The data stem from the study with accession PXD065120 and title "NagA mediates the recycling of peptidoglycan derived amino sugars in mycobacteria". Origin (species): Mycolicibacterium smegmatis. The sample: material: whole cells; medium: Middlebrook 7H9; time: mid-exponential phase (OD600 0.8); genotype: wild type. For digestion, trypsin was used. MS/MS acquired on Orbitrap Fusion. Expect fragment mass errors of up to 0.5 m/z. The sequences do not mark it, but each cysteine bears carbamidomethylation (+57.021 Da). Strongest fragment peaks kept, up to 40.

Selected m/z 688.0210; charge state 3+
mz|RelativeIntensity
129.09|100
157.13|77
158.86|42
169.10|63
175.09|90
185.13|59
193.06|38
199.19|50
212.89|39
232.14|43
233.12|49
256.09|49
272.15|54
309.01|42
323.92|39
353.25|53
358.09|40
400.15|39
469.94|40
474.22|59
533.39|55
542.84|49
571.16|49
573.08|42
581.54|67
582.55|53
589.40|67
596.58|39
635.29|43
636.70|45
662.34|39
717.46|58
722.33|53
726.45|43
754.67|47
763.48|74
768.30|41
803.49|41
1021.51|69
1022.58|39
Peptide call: AISVQM(ox)PALGESVTEGTVTR [fairly high, 90%]
Modified residues: oxidation on M6
Calculated monoisotopic mass: 2061.0412 Da
Precursor error: -0.0 ppm
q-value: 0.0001
Protein match: Dihydrolipoamide acetyltransferase component of pyruvate dehydrogenase complex (sucB, I7GD73)
Position in protein: 2-21
Measured neutral mass: 2061.041 Da
Fragment ions: {"157.13": "a2 or y1-18", "175.09": "y1", "185.13": "b2", "272.15": "b3", "353.25": "b4-18", "533.39": "y5", "662.34": "y6", "763.48": "y7"}